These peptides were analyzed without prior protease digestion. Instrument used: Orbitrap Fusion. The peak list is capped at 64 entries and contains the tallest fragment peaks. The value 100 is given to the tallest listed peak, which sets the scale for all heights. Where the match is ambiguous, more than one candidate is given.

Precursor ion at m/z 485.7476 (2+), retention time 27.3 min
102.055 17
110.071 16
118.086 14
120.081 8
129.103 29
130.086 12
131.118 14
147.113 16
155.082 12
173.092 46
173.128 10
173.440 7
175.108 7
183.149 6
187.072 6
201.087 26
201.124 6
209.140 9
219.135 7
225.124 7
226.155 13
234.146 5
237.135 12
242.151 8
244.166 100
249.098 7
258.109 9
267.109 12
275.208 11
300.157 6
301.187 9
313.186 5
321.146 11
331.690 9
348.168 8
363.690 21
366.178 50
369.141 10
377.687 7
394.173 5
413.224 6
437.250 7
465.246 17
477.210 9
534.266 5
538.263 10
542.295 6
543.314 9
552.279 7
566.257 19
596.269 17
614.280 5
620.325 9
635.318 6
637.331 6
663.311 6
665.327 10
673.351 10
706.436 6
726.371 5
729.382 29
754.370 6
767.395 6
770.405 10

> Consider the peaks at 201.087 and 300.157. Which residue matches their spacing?
They sit 99.070 apart, and that matches valine (V) (residue mass 99.068).

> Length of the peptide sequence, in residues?
9 residues.

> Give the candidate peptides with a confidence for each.
  AEVEHVSTV [firm, 99%]

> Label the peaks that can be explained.
imm(E) at 102.055, imm(H) at 110.071, y1 at 118.086, a2 at 173.092, b2 at 201.087, y2-H2O at 201.124, y2 at 219.135, b3 at 300.157, int. VEH-H2O at 348.168, int. VEH at 366.178, int. VEHV at 465.246, a5 at 538.263, y5 at 542.295, b5 at 566.257, a6 at 637.331, b6 at 665.327, y7 at 770.405

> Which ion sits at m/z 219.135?
The peak at m/z 219.135 belongs to y2, i.e. the last 2 residues (TV), charge 1+.

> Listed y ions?
y1, y2, y5 and y7.

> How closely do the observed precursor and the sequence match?
Using the theoretical m/z of 485.7456, one obtains an error of +4.0 ppm.

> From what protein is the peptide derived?
Primary cilium assembly protein FAM149B1 (FAM149B1, Q96BN6), residues 478 to 486.